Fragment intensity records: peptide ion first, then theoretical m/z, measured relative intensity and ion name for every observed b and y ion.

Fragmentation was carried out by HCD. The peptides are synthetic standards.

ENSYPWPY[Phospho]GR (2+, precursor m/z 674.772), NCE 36
175.119|10.0 <y1+>
232.140|4.0 <y2+>
244.093|10.0 <b2+>
331.125|13.0 <b3+>
428.181|5.0 <y6++>
475.170|1.0 <y3+>
572.223|71.0 <y4+>
758.302|17.0 <y5+>
855.355|100.0 <y6+>
1018.418|5.0 <y7+>
1105.450|5.0 <y8+>

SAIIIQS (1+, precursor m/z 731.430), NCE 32
159.076|4.0 <b2+>
234.108|14.0 <y2+>
272.160|100.0 <b3+>
347.193|8.0 <y3+>
385.245|64.0 <b4+>
498.329|8.0 <b5+>

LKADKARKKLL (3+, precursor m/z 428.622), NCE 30
132.102|7.0 <y1+>
242.186|7.0 <b2+>
245.186|3.0 <y2+>
373.281|2.0 <y3+>
428.808|19.0 <y7++>
456.293|15.0 <b8++>
486.322|8.0 <y8++>
520.340|10.0 <b9++>
521.840|100.0 <y9++>
576.882|7.0 <b10++>
585.888|65.0 <y10++>
728.514|4.0 <y6+>
856.609|2.0 <y7+>

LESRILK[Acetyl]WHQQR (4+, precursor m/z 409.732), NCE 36
175.119|38.0 <y1+>
243.134|5.0 <b2+>
284.651|38.0 <y4++>
303.178|28.0 <y2+>
377.691|5.0 <y5++>
431.236|92.0 <y3+>
462.744|9.0 <y6++>
465.265|26.0 <y10+++>
486.267|13.0 <b4+>
508.279|18.0 <y11+++>
519.286|7.0 <y7++>
568.295|100.0 <y4+>
575.828|4.0 <y8++>
599.351|25.0 <b5+>
697.394|4.0 <y10++>
754.374|44.0 <y5+>
924.480|9.0 <y6+>
1037.564|1.0 <y7+>

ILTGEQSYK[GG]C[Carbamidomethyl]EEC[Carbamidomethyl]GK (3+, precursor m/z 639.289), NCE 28
147.113|2.0 <y1+>
204.134|5.0 <y2+>
227.175|22.0 <b2+>
328.223|2.0 <b3+>
364.165|9.0 <y3+>
391.644|1.0 <y6++>
493.208|5.0 <y4+>
512.713|6.0 <y7++>
594.245|2.0 <y8++>
622.250|7.0 <y5+>
637.761|3.0 <y9++>
701.790|5.0 <y10++>
766.311|4.0 <y11++>
782.281|25.0 <y6+>
794.822|18.0 <y12++>
845.346|100.0 <y13++>
892.441|1.0 <b8+>
901.888|23.0 <y14++>
1024.419|15.0 <y7+>
1187.482|9.0 <y8+>
1274.514|13.0 <y9+>
1402.573|2.0 <y10+>

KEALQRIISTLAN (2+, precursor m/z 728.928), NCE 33
133.061|84.0 <y1+>
204.098|69.0 <y2+>
258.145|13.0 <b2+>
317.182|12.0 <y3+>
329.182|11.0 <b3+>
363.716|7.0 <b6++>
418.230|5.0 <y4+>
420.259|16.0 <b7++>
442.266|8.0 <b4+>
476.801|29.0 <b8++>
505.262|5.0 <y5+>
520.317|22.0 <b9++>
570.325|5.0 <b5+>
570.840|100.0 <b10++>
627.382|81.0 <b11++>
662.901|69.0 <b12++>
726.426|15.0 <b6+>
839.510|18.0 <b7+>
887.531|8.0 <y8+>
952.594|39.0 <b8+>
1015.589|12.0 <y9+>
1039.626|11.0 <b9+>
1128.674|8.0 <y10+>
1140.674|21.0 <b10+>
1199.711|22.0 <y11+>
1253.758|19.0 <b11+>
1324.795|10.0 <b12+>
1328.753|11.0 <y12+>

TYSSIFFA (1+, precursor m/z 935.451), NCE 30
237.123|86.0 <y2+>
265.118|100.0 <b2+>
352.150|27.0 <b3+>
384.192|10.0 <y3+>
439.182|18.0 <b4+>
552.266|13.0 <b5+>
671.340|4.0 <y6+>
699.335|4.0 <b6+>

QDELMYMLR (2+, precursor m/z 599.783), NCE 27
175.119|12.0 <y1+>
244.093|16.0 <b2+>
288.203|12.0 <y2+>
357.177|2.0 <y5++>
373.135|14.0 <b3+>
413.719|2.0 <y6++>
419.243|35.0 <y3+>
486.219|5.0 <b4+>
582.307|100.0 <y4+>
617.260|2.0 <b5+>
713.347|95.0 <y5+>
826.431|34.0 <y6+>
955.474|34.0 <y7+>
1070.501|17.0 <y8+>

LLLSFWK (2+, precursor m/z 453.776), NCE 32
147.113|15.0 <y1+>
227.175|52.0 <b2+>
333.192|56.0 <y2+>
340.259|3.0 <b3+>
480.261|19.0 <y3+>
567.293|43.0 <y4+>
680.377|100.0 <y5+>
793.461|38.0 <y6+>

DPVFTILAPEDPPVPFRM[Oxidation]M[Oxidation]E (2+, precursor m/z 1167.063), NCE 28
213.087|4.0 <b2+>
312.155|28.0 <b3+>
442.131|2.0 <y3+>
459.224|27.0 <b4+>
560.271|43.0 <b5+>
598.232|4.0 <y4+>
673.356|46.0 <b6+>
738.828|8.0 <y12++>
774.347|3.0 <y13++>
786.440|76.0 <b7+>
842.354|52.0 <y6+>
857.477|100.0 <b8+>
887.431|2.0 <y15++>
937.955|1.0 <y16++>
954.529|2.0 <b9+>
1011.489|1.0 <y17++>
1038.475|3.0 <y8+>
1083.572|1.0 <b10+>
1135.527|95.0 <y9+>
1198.599|3.0 <b11+>
1250.554|3.0 <y10+>
1476.650|26.0 <y12+>
1491.773|1.0 <b14+>
1547.687|6.0 <y13+>
1660.771|2.0 <y14+>

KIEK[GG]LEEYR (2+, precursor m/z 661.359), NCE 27
175.119|16.0 <y1+>
242.186|6.0 <b2+>
338.182|43.0 <y2+>
371.229|8.0 <b3+>
467.225|12.0 <y3+>
540.770|12.0 <y7++>
596.267|17.0 <y4+>
597.312|16.0 <y8++>
613.367|7.0 <b4+>
709.352|32.0 <y5+>
726.451|8.0 <b5+>
855.493|7.0 <b6+>
951.489|32.0 <y6+>
984.536|28.0 <b7+>
1080.532|100.0 <y7+>
1147.599|8.0 <b8+>
1193.616|44.0 <y8+>

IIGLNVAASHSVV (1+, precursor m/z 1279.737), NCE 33
284.197|39.0 <b3+>
441.246|100.0 <y4+>
511.324|32.0 <b5+>
528.278|57.0 <y5+>
599.315|38.0 <y6+>
610.392|31.0 <b6+>
670.352|53.0 <y7+>
681.429|24.0 <b7+>
752.466|21.0 <b8+>
976.557|50.0 <b10+>
1053.569|24.0 <y11+>
1063.589|78.0 <b11+>
1162.658|40.0 <b12+>

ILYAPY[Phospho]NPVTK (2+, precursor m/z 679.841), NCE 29
147.113|3.0 <y1+>
227.175|49.0 <b2+>
248.160|3.0 <y2+>
390.239|27.0 <b3+>
444.282|8.0 <y4+>
449.707|78.0 <y7++>
461.276|6.0 <b4+>
485.226|19.0 <y8++>
558.329|3.0 <b5+>
566.757|6.0 <y9++>
801.354|2.0 <y6+>
898.407|100.0 <y7+>
969.444|49.0 <y8+>
1132.507|48.0 <y9+>
1245.592|2.0 <y10+>

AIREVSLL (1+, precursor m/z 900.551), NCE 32
185.128|24.0 <b2+>
245.186|12.0 <y2+>
332.218|8.0 <y3+>
341.230|96.0 <b3+>
470.272|60.0 <b4+>
569.341|36.0 <b5+>
656.373|44.0 <b6+>
716.430|40.0 <y6+>
769.457|100.0 <b7+>